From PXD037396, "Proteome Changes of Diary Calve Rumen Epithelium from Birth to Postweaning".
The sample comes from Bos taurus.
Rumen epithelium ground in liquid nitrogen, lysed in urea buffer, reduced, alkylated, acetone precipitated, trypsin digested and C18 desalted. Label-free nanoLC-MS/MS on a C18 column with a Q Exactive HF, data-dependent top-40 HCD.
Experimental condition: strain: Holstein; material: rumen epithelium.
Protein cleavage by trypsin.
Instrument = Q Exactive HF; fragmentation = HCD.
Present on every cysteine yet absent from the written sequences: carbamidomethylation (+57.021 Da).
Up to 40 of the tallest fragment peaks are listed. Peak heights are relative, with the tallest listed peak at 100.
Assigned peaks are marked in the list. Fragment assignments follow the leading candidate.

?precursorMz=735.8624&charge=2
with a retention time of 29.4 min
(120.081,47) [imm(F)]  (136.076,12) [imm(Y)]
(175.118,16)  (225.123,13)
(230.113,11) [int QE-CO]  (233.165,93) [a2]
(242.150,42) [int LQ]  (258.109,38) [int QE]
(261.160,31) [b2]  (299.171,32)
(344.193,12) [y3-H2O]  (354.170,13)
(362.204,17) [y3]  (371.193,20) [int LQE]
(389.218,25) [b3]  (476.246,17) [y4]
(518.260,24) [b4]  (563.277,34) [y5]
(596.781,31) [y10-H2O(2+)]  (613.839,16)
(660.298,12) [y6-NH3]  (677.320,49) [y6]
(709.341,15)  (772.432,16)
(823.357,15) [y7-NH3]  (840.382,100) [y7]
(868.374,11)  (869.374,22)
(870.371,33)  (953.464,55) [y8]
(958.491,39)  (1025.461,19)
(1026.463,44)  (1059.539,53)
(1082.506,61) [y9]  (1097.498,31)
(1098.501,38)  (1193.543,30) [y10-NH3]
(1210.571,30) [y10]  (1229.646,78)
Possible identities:
#1 FLQEIYNSNSQK (0.99)
Molecular formula: C65H99N17O22; Calculated mass: 1469.7151 Da; Precursor error: -3.3 ppm; Matched intensity: 62%; Backbone bonds with an ion: 8 of 11; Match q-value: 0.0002; Taxon: Bos taurus; Neutral mass: 1469.710 Da